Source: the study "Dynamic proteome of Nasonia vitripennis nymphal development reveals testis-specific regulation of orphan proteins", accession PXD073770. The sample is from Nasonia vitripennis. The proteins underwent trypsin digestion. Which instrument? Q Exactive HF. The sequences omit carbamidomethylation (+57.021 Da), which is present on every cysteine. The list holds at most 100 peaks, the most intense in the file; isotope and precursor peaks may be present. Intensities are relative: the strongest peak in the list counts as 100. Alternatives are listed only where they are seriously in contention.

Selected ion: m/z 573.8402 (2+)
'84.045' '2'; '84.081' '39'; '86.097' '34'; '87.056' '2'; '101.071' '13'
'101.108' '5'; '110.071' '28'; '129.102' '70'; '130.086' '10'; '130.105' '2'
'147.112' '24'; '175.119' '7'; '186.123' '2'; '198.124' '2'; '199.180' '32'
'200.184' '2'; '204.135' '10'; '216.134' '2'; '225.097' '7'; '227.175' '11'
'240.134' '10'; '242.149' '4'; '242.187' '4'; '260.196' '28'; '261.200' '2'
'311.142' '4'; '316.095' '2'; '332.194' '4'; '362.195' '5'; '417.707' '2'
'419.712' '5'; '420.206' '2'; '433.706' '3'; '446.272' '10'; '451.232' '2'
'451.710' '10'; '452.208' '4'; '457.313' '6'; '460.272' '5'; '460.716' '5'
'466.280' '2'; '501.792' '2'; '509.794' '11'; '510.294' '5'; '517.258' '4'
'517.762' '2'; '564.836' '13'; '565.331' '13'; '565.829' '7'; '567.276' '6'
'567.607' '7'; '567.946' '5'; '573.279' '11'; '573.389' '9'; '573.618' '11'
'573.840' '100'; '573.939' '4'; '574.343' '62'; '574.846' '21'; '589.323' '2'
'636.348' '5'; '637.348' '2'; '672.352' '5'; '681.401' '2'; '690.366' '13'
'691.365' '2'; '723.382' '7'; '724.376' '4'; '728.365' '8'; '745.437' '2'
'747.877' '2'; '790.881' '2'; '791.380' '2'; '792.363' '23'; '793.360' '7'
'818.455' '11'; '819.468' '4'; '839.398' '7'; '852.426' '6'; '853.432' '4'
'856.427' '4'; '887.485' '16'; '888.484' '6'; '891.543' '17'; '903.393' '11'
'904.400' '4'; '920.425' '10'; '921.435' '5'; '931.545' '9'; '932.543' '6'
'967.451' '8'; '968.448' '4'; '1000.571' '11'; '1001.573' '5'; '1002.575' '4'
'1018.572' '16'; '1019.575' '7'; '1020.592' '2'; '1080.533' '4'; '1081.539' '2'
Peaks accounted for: 84.045 is imm E-H2O, 84.081 is imm K-NH3, 86.097 is imm L/I, 101.108 is a1, 129.102 is y1-H2O, 130.086 is y1-NH3, 130.105 is y1-H2O 13C, 147.112 is y1, 198.124 is b2-H2O, 216.134 is b2, 242.187 is y2-H2O, 260.196 is y2, 261.200 is y2 13C, 457.313 is b4, 460.272 is y4, 466.280 is y8²⁺, 509.794 is y9²⁺, 510.294 is y9²⁺ 13C, 564.836 is prec-H2O²⁺, 565.331 is prec-NH3²⁺, 565.829 is prec-NH3²⁺ 13C, 573.840 is prec²⁺, 574.343 is prec²⁺ 13C, 574.846 is prec²⁺ 13C2, 589.323 is y5, 672.352 is y6-H2O, 690.366 is y6, 691.365 is y6 13C, 818.455 is y7, 887.485 is b8, 888.484 is b8 13C, 931.545 is y8, 932.543 is y8 13C, 1000.571 is b9, 1001.573 is b9 13C, 1002.575 is b9 13C2, 1018.572 is y9, 1019.575 is y9 13C
Sequence: KSLKTEAELK
Estimated confidence: 99%
PTMs: none; Monoisotopic mass: 1145.6656 Da; Precursor mass error: +0.2 ppm; Intensity explained: 59%; Source protein: Apolipophorins (100120378, A0A7M7G5E8); Protein positions: 1283-1292; Measured neutral mass: 1145.666 Da; Order taken from the database: A7-E8
Probably co-isolated: HSGNKNLDESGKFER (3+), giving 175.119 is y1, 225.097 is b2, 451.232 is y3, 636.348 is y5, 723.382 is y6, 852.426 is y7, 967.451 is y8, 1080.533 is y9